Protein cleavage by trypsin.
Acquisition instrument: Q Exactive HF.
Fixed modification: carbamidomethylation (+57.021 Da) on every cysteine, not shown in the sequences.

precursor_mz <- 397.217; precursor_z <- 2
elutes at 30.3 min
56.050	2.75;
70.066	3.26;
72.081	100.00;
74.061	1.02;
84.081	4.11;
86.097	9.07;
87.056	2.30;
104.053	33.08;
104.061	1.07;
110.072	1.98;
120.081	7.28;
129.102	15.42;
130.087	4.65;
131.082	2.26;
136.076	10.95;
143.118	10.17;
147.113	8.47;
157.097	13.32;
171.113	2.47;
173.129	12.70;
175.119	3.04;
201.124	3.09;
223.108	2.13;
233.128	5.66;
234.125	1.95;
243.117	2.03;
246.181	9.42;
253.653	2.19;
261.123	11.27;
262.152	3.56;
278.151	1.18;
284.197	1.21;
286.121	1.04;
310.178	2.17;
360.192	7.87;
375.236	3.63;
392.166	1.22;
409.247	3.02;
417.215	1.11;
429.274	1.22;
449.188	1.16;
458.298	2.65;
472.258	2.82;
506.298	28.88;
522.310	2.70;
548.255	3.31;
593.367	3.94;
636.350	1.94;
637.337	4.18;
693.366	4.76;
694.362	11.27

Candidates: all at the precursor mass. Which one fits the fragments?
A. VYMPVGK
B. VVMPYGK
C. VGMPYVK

VGMPYVK (C). Matched b and y ions: 2 for A, 2 for B and 9 for C.

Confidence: 0.99
Assigned peaks: 147.113 [y1]; 246.181 [y2]; 409.247 [y3]; 506.298 [y4]; 253.653 [y4 2+]; 637.337 [y5]; 694.362 [y6]; 157.097 [b2]; 548.255 [b5]; 130.087 [y1-NH3]; 129.102 [a2]; 233.128 [internal PY-CO]; 261.123 [internal PY]; 286.121 [internal GMP]; 360.192 [internal PYV]; 392.166 [internal MPY]; 449.188 [internal GMPY]; 70.066 [imm P]; 72.081 [imm V]; 84.081 [imm K-NH3]; 104.053 [imm M]; 136.076 [imm Y]